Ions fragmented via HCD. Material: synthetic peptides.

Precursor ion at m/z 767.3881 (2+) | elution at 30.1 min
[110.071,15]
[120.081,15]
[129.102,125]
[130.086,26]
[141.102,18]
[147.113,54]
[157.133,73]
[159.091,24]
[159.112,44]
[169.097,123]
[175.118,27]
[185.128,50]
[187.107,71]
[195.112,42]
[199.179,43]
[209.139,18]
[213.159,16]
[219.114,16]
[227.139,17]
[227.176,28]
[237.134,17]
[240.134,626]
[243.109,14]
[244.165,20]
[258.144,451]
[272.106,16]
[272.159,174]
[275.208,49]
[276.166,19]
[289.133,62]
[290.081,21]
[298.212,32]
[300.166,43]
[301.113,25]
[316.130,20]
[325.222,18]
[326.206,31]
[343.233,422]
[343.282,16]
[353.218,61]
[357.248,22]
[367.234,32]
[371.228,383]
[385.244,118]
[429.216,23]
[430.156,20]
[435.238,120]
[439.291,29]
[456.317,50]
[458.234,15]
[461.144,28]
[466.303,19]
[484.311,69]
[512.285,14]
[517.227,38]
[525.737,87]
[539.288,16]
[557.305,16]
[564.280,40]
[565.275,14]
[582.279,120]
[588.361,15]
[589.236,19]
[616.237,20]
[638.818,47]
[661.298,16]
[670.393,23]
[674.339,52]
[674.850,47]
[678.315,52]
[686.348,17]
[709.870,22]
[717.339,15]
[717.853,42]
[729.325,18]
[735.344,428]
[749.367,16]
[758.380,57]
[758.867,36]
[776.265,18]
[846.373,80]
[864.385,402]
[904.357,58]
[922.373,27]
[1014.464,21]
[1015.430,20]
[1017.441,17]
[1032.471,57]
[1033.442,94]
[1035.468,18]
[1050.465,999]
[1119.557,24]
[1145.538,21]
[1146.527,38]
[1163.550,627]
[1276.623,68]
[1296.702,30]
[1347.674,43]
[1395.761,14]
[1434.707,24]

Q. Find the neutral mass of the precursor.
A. With 1.00728 as the proton mass, (m/z − 1.00728) × 2 = 1532.762 Da.

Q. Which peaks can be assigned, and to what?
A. 129.102 is y_1-H2O | 130.086 is y_1-NH3 | 147.113 is y_1 | 157.133 is internal-AI-CO | 159.091 is W immonium | 159.112 is a_2 | 169.097 is b_2-H2O | 185.128 is internal-AI | 187.107 is b_2 | 199.179 is internal-II-CO | 227.176 is internal-II | 240.134 is b_3-H2O | 258.144 is b_3 | 272.159 is internal-SAI | 275.208 is y_2 | 289.133 is internal-C[Carbamidomethyl]K | 290.081 is internal-EC[Carbamidomethyl] | 298.212 is internal-AII | 301.113 is internal-EGN | 316.130 is internal-WE | 343.233 is a_4 | 353.218 is b_4-H2O | 371.228 is b_4 | 385.244 is internal-SAII | 429.216 is internal-IWE | 430.156 is internal-EGNE | 435.238 is y_3 | 456.317 is a_5 | 461.144 is internal-GNEC[Carbamidomethyl] | 466.303 is b_5-H2O | 484.311 is b_5 | 517.227 is y_8-NH3++ | 525.737 is y_8++ | 564.280 is y_4 | 582.279 is y_9++ | 638.818 is y_10++ | 661.298 is y_5-NH3 | 670.393 is b_6 | 674.339 is y_11++ | 717.339 is y_6-H2O | 717.853 is y_12++ | 735.344 is y_6 | 758.380 is prec-H2O++ | 846.373 is y_7-H2O | 864.385 is y_7 | 1033.442 is y_8-NH3 | 1050.465 is y_8 | 1145.538 is y_9-H2O | 1146.527 is y_9-NH3 | 1163.550 is y_9 | 1276.623 is y_10 | 1347.674 is y_11 | 1434.707 is y_12

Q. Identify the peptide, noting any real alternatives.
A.
1. VSAIIWEGNEC[Carbamidomethyl]KK 99%

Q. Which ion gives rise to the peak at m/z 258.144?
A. Peak m/z 258.144 -> b_3: the first 3 residues (VSA), charge 1+.

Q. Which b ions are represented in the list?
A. b2, b3, b4, b5 and b6.

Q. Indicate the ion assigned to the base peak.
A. Ion: y_8. m/z: 1050.465. Corresponds to the last 8 residues (WEGNECKK), charge 1+.

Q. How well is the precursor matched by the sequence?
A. The m/z should be 767.3901 in theory, so the error is -2.6 ppm.